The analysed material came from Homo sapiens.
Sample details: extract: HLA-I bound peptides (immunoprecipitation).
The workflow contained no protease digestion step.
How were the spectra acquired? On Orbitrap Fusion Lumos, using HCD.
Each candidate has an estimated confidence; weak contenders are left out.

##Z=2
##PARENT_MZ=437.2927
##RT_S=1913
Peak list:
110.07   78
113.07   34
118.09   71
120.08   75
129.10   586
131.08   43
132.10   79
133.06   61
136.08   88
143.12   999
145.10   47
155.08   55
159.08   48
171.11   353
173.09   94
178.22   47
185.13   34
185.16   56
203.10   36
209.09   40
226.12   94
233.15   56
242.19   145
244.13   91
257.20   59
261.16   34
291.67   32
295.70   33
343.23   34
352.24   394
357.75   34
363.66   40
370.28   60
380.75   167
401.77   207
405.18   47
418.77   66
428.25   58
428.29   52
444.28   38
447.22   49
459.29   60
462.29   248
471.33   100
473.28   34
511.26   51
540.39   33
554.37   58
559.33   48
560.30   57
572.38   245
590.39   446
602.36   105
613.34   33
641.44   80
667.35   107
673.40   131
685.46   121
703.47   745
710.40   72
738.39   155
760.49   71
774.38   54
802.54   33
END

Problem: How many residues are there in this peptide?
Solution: Number of residues: 8.

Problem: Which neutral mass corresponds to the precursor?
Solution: 872.571 Da, from (m/z − 1.00728) × 2.

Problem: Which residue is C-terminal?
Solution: Leucine or isoleucine (L/I)

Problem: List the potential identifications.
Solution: AVLKKTTL (confidence 0.99)

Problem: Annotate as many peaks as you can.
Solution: 132.10 = y1; 143.12 = a2; 171.11 = b2; 203.10 = int(TT); 233.15 = y2; 242.19 = int(LK); 257.20 = int(KK); 295.70 = y5²⁺; 343.23 = y6-H2O²⁺; 352.24 = y6²⁺; 370.28 = int(LKK); 401.77 = y7²⁺; 428.29 = precursor-H2O²⁺; 444.28 = y4-H2O; 459.29 = int(KKTT); 462.29 = y4; 471.33 = int(LKKT); 540.39 = b5; 572.38 = y5-H2O; 590.39 = y5; 641.44 = b6; 685.46 = y6-H2O; 703.47 = y6; 802.54 = y7

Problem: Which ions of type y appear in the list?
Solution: y1, y2, y4, y5, y6 and y7.

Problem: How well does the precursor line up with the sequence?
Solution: Expected m/z 437.2920; deviation +1.5 ppm.

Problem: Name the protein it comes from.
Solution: ER membrane protein complex subunit 1 (EMC1, Q8N766), residues 144 to 151.